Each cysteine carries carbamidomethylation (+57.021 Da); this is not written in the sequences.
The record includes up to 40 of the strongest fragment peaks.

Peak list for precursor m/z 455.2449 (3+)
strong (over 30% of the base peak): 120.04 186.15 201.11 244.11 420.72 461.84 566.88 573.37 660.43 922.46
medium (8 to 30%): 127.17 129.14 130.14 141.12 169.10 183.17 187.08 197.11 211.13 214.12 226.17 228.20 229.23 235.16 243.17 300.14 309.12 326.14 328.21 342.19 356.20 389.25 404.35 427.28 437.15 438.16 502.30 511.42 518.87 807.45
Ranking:
* NVEVDFSAINKK, 99%
Modified residues: none; Calculated mass: 1362.7143 Da; Mass error: -1.1 ppm; Intensity explained: 52%; Bond coverage: 8 of 11; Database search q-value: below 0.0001; Precursor neutral mass: 1362.713 Da; Order not fixed by the main ion series: N1-V2, N10-K12
Ion assignments: 120.04 = Imm-F, 129.14 = y1-H2O, 186.15 = a2, 197.11 = b2-NH3, 214.12 = b2, 326.14 = b3-NH3, 389.25 = y3, 404.35 = y7++, 461.84 = y8++, 502.30 = y4, 511.42 = y9++, 566.88 = y10-H2O++, 573.37 = y5, 660.43 = y6, 807.45 = y7, 922.46 = y8

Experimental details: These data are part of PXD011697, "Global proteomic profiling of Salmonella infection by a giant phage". Conditions of this sample: organism: Salmonella enterica serovar Typhimurium; material: cells; medium: M9CA medium with glucose. The sample was digested using trypsin. The mass spectrometer was Orbitrap Fusion Lumos. Fragment masses are of low resolution, good to about 0.5 m/z.